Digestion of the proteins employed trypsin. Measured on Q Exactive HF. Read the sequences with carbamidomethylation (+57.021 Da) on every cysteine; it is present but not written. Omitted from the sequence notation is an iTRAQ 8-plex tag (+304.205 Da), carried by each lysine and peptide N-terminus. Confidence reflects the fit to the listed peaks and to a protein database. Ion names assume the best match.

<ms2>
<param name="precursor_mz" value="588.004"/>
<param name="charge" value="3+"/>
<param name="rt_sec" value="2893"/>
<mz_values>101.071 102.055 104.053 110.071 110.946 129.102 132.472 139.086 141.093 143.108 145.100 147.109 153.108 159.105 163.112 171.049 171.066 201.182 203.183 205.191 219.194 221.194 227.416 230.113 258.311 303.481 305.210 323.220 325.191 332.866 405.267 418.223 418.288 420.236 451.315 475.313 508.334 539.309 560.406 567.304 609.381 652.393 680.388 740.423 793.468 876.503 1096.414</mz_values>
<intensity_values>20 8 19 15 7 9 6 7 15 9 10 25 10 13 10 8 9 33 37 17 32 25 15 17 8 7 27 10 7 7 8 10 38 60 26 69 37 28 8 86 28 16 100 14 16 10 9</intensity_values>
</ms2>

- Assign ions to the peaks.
  101.07 [imm. Q] | 104.05 [imm. M] | 230.11 [int(TQ)] | 305.21 [intact tag] | 420.24 [b1] | 451.32 [y1] | 508.33 [y2] | 539.31 [a2] | 567.30 [b2] | 609.38 [y3] | 652.39 [a3] | 680.39 [b3] | 740.42 [y4] | 793.47 [b4] | 876.50 [b5-H2O]

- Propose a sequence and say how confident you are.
  1) DFLITQMTGK, firm

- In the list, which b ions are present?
  b1, b2, b3 and b4.